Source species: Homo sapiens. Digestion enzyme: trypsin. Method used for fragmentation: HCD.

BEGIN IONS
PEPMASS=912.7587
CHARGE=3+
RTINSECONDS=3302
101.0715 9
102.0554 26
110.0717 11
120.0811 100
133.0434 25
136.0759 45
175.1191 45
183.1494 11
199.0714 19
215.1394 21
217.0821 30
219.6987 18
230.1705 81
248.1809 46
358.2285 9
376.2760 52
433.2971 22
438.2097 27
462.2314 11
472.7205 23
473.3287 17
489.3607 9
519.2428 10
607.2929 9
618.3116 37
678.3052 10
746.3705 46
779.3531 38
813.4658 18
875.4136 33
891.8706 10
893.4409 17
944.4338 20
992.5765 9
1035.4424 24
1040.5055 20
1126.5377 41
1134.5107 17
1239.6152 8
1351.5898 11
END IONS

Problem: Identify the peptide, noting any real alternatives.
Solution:
1) [TMT6plex]-EC[Carbamidomethyl]VQEC[Carbamidomethyl]VSEFISFITSEASER: confident, 99%

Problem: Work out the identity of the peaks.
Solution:
120.0811: imm F
230.1705: cleaved tag
746.3705: b4
175.1191: y1
1126.5377: y10
779.3531: y7
618.3116: b3
875.4136: b5
217.0821: internal SE
438.2097: y8-NH3^2+
102.0554: imm E
133.0434: imm C(cam)
1035.4424: b6
215.1394: internal IT
199.0714: internal SE-H2O
1134.5107: b7
462.2314: y4
519.2428: b2
678.3052: y6
101.0715: imm Q
1239.6152: y11